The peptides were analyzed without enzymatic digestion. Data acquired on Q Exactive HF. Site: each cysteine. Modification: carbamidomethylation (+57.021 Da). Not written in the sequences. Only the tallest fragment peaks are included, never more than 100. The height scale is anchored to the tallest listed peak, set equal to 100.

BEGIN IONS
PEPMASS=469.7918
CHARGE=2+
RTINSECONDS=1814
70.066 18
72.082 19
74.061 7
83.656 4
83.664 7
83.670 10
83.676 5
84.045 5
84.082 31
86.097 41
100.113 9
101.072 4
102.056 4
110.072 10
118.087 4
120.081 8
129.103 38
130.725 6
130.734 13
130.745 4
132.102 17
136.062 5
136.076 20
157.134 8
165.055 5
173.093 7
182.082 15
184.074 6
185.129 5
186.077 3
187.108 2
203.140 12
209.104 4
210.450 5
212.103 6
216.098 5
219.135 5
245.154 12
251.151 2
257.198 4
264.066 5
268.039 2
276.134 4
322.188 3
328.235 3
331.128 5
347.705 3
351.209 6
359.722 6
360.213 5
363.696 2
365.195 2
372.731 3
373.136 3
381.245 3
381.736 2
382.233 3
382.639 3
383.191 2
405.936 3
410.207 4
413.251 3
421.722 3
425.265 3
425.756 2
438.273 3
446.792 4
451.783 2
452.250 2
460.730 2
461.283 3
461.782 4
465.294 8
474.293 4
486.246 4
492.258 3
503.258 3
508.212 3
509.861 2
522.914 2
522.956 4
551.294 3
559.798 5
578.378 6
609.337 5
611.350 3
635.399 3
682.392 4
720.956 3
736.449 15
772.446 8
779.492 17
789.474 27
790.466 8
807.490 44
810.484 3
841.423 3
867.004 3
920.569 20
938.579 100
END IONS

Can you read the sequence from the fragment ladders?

Precursor m/z 469.7918 at 2+ works out to 937.569 Da neutral mass.

y series, C-terminal residue first, counted from water plus a proton (19.018):
y1 132.102: +113.084 = L/I
y2 203.140: +71.038 = A
y? 474.293: +271.153 = a stretch that the mass alone does not identify
y? 611.350: +137.057 = H
y? 682.392: +71.042 = A
y? 810.484: +128.092 = K
From the end of the y ladder to the whole peptide (MH+): 128.09 = K

b series read N-terminus first; origin at a proton (1.007):
b2 257.198: +256.191 = possibly K + K
b3 328.235: +71.037 = A
b4 465.294: +137.059 = H
b5 578.378: +113.084 = L/I
b6 635.399: +57.021 = G
b7 736.449: +101.050 = T
b8 807.490: +71.041 = A
Delta (MH+ - H2O - last b): 113.08 = L/I

The matched peptide reads KKAHLGTAL and has a calculated mass of 937.571 Da. The steps do not tell L from I, so the letters chosen there are not shown by the ladders.

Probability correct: 99%
Marked peaks: 74.061 (Imm-T), 84.082 (Imm-K-NH3), 86.097 (Imm-L/I), 110.072 (Imm-H), 132.102 (y1), 185.129 (y2-H2O), 203.140 (y2), 257.198 (b2), 322.188 (internal-AHL), 328.235 (b3), 359.722 (b7-H2O++), 360.213 (b7-NH3++), 461.283 (p-NH3++), 465.294 (b4), 474.293 (y5), 578.378 (b5), 611.350 (y6), 635.399 (b6), 682.392 (y7), 736.449 (b7), 779.492 (a8), 789.474 (b8-H2O), 790.466 (b8-NH3), 807.490 (b8), 810.484 (y8), 938.579 (p)